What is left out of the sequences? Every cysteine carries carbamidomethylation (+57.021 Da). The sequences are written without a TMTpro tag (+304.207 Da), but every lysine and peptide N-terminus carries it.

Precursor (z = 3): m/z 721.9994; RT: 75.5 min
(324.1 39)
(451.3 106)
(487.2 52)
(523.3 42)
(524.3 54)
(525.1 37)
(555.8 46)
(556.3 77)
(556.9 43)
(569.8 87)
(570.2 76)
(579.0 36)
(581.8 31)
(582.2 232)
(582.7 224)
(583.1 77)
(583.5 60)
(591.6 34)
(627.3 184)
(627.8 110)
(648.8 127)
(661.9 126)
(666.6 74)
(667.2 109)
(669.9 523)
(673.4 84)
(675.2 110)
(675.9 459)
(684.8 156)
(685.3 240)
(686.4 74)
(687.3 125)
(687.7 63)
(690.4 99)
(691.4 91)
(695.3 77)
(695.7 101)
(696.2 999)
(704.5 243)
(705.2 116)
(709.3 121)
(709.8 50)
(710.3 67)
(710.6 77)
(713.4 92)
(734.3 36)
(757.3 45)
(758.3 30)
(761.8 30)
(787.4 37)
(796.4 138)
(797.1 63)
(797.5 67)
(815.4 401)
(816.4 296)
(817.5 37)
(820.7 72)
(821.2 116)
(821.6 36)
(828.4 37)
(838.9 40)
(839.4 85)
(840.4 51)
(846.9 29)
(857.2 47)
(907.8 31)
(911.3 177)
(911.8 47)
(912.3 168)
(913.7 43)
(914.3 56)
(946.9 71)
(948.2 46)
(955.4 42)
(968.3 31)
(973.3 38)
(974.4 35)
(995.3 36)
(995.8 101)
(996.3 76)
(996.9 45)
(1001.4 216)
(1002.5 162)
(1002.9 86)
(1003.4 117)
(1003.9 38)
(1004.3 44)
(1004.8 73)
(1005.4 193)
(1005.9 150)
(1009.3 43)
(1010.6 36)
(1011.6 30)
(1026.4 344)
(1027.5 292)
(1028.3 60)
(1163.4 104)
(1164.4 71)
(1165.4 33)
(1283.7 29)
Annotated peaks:
ion	m/z
b4	815.4
y8	1026.4
y9^2+	582.2
b5	1001.4
b7^2+	627.3
y7	911.3
b5 isotope	1002.5
b8^2+	684.8
y6	796.4
y5	709.3
y12^2+ or b11^2+	821.2
y10^2+	675.2
y9	1163.4
b13^2+	995.8
b6^2+	569.8
y9 isotope	1164.4
y3	524.3
b2	523.3
Putative IDs:
* FAYEWHDDSGQWYR (prob. 99%)
Formula: C95[13C]7H131N23[15N]2O28
Monoisotopic mass: 2162.9771 Da
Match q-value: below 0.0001
Protein match: COGs COG3558 (KY5_7321c, A0A291QKV2)
Position in protein: 91-104
Species: Streptomyces formicae
Residues the ladder does not order: F1-A2, Y3-E4, G10-Q11, W12-Y13

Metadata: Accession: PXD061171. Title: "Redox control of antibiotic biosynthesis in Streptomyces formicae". The sample analysed here came from Streptomyces formicae. The sample: material: whole-cell biomass; medium: SFM agar; time: 5 days growth. The protease used was trypsin. Mass spectrometer: Orbitrap Eclipse. Fragmentation method: CID. The fragment scans are low resolution (about ±0.5 m/z).